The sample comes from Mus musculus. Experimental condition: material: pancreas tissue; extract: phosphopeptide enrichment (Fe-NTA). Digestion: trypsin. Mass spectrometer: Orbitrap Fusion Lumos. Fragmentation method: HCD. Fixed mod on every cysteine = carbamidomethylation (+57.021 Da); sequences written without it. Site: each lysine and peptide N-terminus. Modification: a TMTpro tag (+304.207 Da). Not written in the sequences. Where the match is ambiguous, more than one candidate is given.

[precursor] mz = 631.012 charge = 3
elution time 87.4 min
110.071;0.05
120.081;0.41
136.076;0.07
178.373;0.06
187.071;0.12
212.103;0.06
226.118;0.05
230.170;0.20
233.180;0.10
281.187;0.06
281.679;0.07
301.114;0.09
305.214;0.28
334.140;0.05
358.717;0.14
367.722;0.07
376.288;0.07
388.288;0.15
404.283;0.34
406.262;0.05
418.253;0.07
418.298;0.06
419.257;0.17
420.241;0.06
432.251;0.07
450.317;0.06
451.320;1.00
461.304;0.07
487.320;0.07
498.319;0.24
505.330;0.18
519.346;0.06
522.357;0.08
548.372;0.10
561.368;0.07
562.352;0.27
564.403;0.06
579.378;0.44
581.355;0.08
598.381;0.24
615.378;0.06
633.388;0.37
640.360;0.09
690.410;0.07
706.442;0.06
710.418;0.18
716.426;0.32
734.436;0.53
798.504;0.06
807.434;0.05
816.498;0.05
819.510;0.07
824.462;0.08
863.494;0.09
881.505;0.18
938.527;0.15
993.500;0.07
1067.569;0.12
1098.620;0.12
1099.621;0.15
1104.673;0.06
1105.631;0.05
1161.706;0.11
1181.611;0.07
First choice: VTQTFGENMQK 0.99
Modified residues: only the fixed ones | Cleavages seen: 10 of 10 | From protein: Apolipoprotein A-IV (Apoa4, P06728) | Location: 120-130 | Protein's organism: Mus musculus | Precursor neutral mass: 1890.014 Da | Residues whose order the peaks leave open: none
Peak identities: imm F = 120.081 | internal GE = 187.071 | y2-NH3 2+ = 281.679 | internal GEN = 301.114 | whole tag = 305.214 | internal FGE = 334.140 | a1 = 376.288 | b1 = 404.283 | y1 = 451.320 | b2-H2O = 487.320 | b2 = 505.330 | y2-H2O = 561.368 | y2-NH3 = 562.352 | y2 = 579.378 | b3-H2O = 615.378 | b3 = 633.388 | a4 = 706.442 | y3 = 710.418 | b4-H2O = 716.426 | b4 = 734.436 | y4-NH3 = 807.434 | y4 = 824.462 | b5-H2O = 863.494 | b5 = 881.505 | b6 = 938.527 | y6-NH3 = 993.500 | b7 = 1067.569 | b8 = 1181.611